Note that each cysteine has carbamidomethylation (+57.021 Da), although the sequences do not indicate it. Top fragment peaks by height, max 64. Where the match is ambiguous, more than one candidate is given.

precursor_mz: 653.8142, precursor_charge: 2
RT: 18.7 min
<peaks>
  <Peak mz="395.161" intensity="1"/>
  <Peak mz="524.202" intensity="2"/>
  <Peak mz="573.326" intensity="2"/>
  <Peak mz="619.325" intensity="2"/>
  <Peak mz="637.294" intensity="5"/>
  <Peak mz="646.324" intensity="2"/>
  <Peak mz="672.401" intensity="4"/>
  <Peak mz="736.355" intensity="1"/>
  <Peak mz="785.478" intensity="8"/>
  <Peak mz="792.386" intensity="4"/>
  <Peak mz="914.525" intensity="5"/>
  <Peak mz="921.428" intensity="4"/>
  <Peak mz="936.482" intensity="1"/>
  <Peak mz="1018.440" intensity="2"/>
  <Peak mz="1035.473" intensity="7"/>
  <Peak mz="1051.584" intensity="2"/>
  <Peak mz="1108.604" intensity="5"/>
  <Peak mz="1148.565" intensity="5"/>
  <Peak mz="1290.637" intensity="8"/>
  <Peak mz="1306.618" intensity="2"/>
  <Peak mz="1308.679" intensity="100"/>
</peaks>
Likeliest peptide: SAINENSMVDVK (90%)
Error: -7.4 ppm
Matched intensity: 13%
Bond coverage: 4 of 11
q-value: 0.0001
Protein: Survival factor 1 (PDIGIT_LOCUS5587, A0A9W4UCP5)
Annotation: 792.386 (y7), 921.428 (y8), 1018.440 (y9-NH3), 1035.473 (y9), 1148.565 (y10)

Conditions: In terms of species, the sample is from Periconia digitata. Sample conditions: strain: Y3 (CNCM I-4278); material: mycelium. The digestion used trypsin. Acquired on timsTOF Pro.